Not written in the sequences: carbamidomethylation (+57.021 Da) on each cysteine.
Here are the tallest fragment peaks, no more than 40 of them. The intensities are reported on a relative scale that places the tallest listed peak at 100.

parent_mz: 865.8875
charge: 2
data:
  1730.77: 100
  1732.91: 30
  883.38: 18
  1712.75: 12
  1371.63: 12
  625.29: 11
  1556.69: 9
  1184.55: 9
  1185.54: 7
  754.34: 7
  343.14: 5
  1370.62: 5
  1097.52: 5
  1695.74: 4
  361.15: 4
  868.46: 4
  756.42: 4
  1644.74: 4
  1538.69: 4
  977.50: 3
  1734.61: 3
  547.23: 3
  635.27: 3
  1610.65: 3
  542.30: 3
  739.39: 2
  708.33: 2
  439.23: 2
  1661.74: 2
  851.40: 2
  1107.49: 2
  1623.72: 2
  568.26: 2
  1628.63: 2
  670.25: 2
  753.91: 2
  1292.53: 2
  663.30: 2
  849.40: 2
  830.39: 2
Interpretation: SSWWSK(+86.04)EEGETYR
Assignment confidence: probable, 90%
Formula: C77H107N19O27
Precursor mass error: +1.2 ppm
Protein match: von Willebrand factor A domain-containing protein 8 (Vwa8, Q8CC88)
Residues: 1216-1228
Organism: Mus musculus
Observed mass: 1729.760 Da
Fragment ions:
343.14,b3-H2O+
361.15,b3+
439.23,y3+
547.23,b4+
625.29,y5+
754.34,y6+
830.39,b6-H2O+
883.38,y7+
1097.52,y8+
1184.55,y9+
1292.53,b10+
1370.62,y10+
1538.69,y11-H2O+
1556.69,y11+
1730.77,prec+

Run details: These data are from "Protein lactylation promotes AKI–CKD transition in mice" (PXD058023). Derived from Mus musculus. Recorded for this sample: material: kidney. Proteins were digested with trypsin. Measurements were performed with timsTOF Pro as the instrument. Fragment m/z values are singly charged equivalents where a charge could be assigned, and as recorded otherwise.